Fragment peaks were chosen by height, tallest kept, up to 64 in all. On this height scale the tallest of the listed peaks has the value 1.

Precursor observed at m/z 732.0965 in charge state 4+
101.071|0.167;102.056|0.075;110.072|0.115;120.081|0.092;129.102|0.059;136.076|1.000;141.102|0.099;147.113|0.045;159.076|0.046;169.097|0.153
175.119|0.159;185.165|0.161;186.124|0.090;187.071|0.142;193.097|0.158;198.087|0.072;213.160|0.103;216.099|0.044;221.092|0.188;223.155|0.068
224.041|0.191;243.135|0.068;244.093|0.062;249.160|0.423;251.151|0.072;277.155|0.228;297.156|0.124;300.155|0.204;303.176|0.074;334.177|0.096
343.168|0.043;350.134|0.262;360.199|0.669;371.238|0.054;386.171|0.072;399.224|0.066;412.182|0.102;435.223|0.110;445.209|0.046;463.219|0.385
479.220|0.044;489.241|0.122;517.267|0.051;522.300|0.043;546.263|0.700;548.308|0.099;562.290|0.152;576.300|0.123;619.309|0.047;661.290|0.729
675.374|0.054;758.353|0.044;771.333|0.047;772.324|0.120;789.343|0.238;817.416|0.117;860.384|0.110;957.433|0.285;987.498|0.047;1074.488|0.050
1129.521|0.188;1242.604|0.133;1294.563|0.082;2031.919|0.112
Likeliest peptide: IYGEIVGYGSTGDAYHITAPAQDGEGGAR, confident
Calculated mass: 2924.3577 Da; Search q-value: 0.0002; Order not fixed by the main ion series: I1-Y2, G7-H16, T18-A19, G27-A28
Peak labels: 101.071 is immonium Q; 102.056 is immonium E; 110.072 is immonium H; 136.076 is immonium Y; 141.102 is internal-AP-28; 159.076 is internal-TG; 169.097 is internal-AP; 175.119 is y1; 185.165 is internal-IV-28; 187.071 is internal-GE; 193.097 is internal-YG-28; 213.160 is internal-IV; 216.099 is internal-QD-28; 221.092 is internal-YG; 223.155 is internal-HI-28; 243.135 is internal-EI; 244.093 is internal-QD; 249.160 is a2; 251.151 is internal-HI; 277.155 is b2; 297.156 is internal-PAQ; 300.155 is internal-GEI; 303.176 is y3; 334.177 is b3; 343.168 is y4-17; 350.134 is internal-YGE; 360.199 is y4; 386.171 is y8-18(2+); 399.224 is internal-GEIV; 412.182 is internal-PAQD; 435.223 is a4; 445.209 is b4-18; 463.219 is b4; 479.220 is y10(2+); 489.241 is y5; 546.263 is y6; 548.308 is a5; 576.300 is b5; 661.290 is y7; 675.374 is b6; 771.333 is y8-18; 772.324 is y8-17; 789.343 is y8; 860.384 is y9; 957.433 is y10; 1129.521 is y12; 1242.604 is y13

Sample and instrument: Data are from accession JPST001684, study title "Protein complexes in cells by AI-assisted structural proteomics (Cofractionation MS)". The specimen is from Bacillus subtilis subsp. subtilis str. 168. The sample: strain: 168. Protease used: trypsin. The peptides were measured on Q Exactive.